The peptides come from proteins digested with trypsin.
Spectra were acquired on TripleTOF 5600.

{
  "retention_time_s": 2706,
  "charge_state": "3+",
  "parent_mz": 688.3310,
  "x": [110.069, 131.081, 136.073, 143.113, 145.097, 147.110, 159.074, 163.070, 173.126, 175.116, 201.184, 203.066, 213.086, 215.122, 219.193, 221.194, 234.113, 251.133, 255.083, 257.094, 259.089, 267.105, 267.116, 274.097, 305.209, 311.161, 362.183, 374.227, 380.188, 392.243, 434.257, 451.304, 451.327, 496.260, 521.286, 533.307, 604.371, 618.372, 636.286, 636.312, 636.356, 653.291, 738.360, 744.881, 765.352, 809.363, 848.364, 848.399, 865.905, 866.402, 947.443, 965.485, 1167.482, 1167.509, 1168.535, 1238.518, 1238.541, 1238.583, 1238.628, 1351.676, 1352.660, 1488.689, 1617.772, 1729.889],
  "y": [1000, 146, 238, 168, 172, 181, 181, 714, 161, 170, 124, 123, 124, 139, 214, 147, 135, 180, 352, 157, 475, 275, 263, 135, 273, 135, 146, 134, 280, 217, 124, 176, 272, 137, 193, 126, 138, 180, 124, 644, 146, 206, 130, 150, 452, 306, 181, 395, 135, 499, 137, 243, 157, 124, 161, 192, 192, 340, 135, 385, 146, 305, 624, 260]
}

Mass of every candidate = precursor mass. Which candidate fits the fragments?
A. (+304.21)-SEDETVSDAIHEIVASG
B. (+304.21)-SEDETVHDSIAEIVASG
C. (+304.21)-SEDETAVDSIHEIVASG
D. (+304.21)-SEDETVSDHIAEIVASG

A

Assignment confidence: 0.99
Peak identities:
mz,ion
163.070,y2
234.113,y3
392.243,b1
521.286,b2
636.312,b3
765.352,b4
866.402,b5
965.485,b6
1167.509,b8
1238.583,b9
1351.676,b10
1488.689,b11
1617.772,b12
848.399,b5-H2O
131.081,int. AS-CO
159.074,int. AS
203.066,int. SD
110.069,imm(H)
305.209,cleaved tag